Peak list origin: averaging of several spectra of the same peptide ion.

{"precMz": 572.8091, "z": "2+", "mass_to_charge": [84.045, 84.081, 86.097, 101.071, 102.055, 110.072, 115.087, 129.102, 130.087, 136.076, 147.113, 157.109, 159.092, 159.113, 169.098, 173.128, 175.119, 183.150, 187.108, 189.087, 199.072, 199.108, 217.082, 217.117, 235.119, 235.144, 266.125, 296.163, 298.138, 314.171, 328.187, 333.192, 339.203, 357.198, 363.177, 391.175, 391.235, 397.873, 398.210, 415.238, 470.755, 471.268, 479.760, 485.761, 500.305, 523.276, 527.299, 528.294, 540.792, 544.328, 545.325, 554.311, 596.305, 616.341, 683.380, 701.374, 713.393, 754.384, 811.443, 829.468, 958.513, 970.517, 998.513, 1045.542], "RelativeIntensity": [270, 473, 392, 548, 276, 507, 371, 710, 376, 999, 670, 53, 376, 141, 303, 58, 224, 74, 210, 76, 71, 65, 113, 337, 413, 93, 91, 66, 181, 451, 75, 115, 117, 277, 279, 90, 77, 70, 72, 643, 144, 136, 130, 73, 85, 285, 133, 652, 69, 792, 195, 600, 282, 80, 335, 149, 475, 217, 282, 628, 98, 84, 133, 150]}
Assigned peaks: 147.113 y1 +K; 391.235 y3 +PF; 829.468 y7; 415.238 y7^2; 958.513 y8 +E; 479.760 y8^2; 1045.542 y9 +S; 523.276 y9^2; 187.108 b2 +VS; 754.384 b7; 998.513 b9 +PF; 129.102 y1-H2O; 130.087 y1-NH3; 470.755 y8-H2O^2; 169.098 b2-H2O; 298.138 b3-H2O; 159.113 a2; 970.517 a9; 84.045 Imm-E-H2O; 84.081 Imm-K-NH3; 102.055 Imm-E
Best hit: VSEPARNPFK [0.99]
Elemental formula: C51H81N15O15 | Theoretical neutral mass: 1143.6037 Da | Matched intensity: 36% | Protein match: N-acetylmuramoyl-L-alanine amidase AmiB (amiB, P26365) | Location: 153-162 | Order not shown by the fragments: P4-N7, P8-F9

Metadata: Sample from Escherichia coli. Fragmentation method: HCD.